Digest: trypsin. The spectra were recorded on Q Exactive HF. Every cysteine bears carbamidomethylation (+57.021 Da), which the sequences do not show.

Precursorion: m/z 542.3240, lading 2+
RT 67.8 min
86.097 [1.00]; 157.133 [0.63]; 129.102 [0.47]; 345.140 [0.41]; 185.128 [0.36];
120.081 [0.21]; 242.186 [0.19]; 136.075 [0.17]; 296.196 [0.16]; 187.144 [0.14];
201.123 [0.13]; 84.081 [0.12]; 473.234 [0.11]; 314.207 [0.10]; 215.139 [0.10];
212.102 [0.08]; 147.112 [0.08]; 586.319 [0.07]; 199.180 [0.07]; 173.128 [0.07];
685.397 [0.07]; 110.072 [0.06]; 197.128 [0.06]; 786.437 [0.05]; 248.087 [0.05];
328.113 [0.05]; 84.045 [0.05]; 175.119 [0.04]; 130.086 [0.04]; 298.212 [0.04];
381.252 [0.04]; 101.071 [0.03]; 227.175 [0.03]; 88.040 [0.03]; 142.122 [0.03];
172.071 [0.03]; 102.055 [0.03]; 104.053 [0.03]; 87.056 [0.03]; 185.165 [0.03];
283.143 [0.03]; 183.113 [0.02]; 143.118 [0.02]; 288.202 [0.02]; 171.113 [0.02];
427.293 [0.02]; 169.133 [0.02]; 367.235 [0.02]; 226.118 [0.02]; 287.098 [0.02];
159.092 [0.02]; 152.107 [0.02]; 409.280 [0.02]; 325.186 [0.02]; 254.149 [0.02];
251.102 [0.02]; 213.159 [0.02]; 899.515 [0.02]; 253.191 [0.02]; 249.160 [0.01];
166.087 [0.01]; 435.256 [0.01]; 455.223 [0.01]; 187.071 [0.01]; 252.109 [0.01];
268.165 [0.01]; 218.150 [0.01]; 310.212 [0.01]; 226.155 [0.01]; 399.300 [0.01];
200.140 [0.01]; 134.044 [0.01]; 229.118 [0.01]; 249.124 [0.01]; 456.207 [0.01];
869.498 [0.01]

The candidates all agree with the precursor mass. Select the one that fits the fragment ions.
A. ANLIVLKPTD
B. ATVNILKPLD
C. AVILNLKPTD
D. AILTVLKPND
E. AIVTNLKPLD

The answer is D.

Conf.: 99%
Fragment ions:
* 84.08 = imm(K-NH3)
* 86.10 = imm(L/I)
* 87.06 = imm(N)
* 88.04 = imm(D)
* 134.04 = y1
* 157.13 = a2
* 173.13 = int TV-CO
* 183.11 = int TV-H2O
* 185.13 = b2
* 185.17 = int VL-CO
* 187.14 = int LT-CO
* 197.13 = int LT-H2O
* 199.18 = int IL-CO
* 201.12 = int TV
* 212.10 = int PN
* 213.16 = int VL
* 215.14 = int LT
* 226.16 = int KP
* 227.18 = int IL
* 242.19 = int LK
* 248.09 = y2
* 296.20 = int LTV-H2O
* 298.21 = b3
* 314.21 = int LTV
* 328.11 = y3-NH3
* 345.14 = y3
* 381.25 = b4-H2O
* 427.29 = int ILTV
* 455.22 = y4-H2O
* 456.21 = y4-NH3
* 473.23 = y4
* 586.32 = y5
* 786.44 = y7
* 899.52 = y8